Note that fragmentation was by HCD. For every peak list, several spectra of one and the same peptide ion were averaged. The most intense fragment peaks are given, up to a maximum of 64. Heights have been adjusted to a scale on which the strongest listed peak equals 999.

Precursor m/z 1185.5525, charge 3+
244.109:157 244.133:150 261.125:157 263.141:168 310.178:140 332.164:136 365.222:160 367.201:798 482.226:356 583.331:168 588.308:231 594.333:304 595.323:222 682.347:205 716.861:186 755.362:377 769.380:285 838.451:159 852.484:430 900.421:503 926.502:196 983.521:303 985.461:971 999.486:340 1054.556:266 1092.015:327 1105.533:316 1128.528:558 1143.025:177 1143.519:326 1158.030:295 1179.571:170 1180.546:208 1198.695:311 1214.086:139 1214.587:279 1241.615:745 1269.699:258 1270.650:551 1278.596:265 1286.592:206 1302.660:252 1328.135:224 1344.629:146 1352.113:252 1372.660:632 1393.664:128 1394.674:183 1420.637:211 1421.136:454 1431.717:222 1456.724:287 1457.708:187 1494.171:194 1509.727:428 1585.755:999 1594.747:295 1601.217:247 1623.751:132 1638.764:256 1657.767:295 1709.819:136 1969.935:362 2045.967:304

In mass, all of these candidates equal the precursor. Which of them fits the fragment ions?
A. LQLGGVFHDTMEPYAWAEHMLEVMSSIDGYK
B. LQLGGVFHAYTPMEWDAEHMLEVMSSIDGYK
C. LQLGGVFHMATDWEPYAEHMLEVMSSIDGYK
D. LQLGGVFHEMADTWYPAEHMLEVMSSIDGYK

C; LQLGGVFHMATDWEPYAEHMLEVMSSIDGYK. Looking at matched b and y ions, we get 26 for A, 27 for B, 35 for C and 29 for D.

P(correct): 0.99
Annotation:
1585.755,b14
985.461,y17²⁺
367.201,y3
1241.615,y11
1372.660,y12
1128.528,y10
1270.650,b12
900.421,y8
1421.136,y24²⁺+i
852.484,b8
1509.727,y13
755.362,y13²⁺
1969.935,y17
482.226,y4
999.486,y9
1092.015,b19²⁺
1143.519,y19²⁺+i
2045.967,b18
983.521,b9
1594.747,b28²⁺
1456.724,b13
769.380,y7
1214.587,b21²⁺+i
1054.556,b10
1278.596,b22²⁺
1638.764,y14
1352.113,y23²⁺
1328.135,b23²⁺
595.323,y5
1420.637,y24²⁺
1286.592,y22²⁺
682.347,y6
1494.171,y25²⁺
1457.708,b13+i
1143.025,y19²⁺
1179.571,p-H2O³⁺
261.125,int(PY)
310.178,y2
1214.086,b21²⁺
1709.819,y15
332.164,int(PYA)
1393.664,b24²⁺